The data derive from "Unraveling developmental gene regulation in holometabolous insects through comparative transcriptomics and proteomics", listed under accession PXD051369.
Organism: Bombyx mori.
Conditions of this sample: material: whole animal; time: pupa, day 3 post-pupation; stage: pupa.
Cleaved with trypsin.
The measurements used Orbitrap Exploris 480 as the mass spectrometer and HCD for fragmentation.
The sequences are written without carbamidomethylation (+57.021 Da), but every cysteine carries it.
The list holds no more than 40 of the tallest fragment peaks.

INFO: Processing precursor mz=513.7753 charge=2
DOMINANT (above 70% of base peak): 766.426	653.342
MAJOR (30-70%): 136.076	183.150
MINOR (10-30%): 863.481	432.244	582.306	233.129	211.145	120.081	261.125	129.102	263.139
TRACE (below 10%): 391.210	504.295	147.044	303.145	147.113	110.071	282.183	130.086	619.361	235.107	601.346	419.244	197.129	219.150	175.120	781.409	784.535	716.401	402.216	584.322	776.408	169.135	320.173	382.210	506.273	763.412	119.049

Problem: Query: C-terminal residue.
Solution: F (phenylalanine).

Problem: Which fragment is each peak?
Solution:
- 263.14: y2 +PF
- 419.24: y3 +R
- 582.31: y4 +Y
- 653.34: y5 +A
- 766.43: y6 +L
- 863.48: y7 +P
- 432.24: y7(2+)
- 261.13: b2 +YP
- 402.22: y3-17
- 233.13: a2
- 183.15: int(PL-28)
- 211.15: int(PL)
- 235.11: int(AY)
- 282.18: int(PLA)
- 320.17: int(YR)
- 391.21: int(AYR)
- 504.30: int(LAYR)
- 601.35: int(PLAYR)
- 120.08: imm(F)
- 136.08: imm(Y)

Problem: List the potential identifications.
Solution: YPLAYRPF (99%)

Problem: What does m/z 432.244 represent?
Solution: m/z 432.244 = y7(2+); the last 7 residues (PLAYRPF), charge 2+.

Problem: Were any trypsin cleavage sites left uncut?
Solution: No.

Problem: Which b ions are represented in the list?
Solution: b2.

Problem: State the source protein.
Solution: Tripeptidyl-peptidase 2 (A0A8R1WFF1), residues 1325 to 1332; the same sequence is also encoded elsewhere (other genes: 1).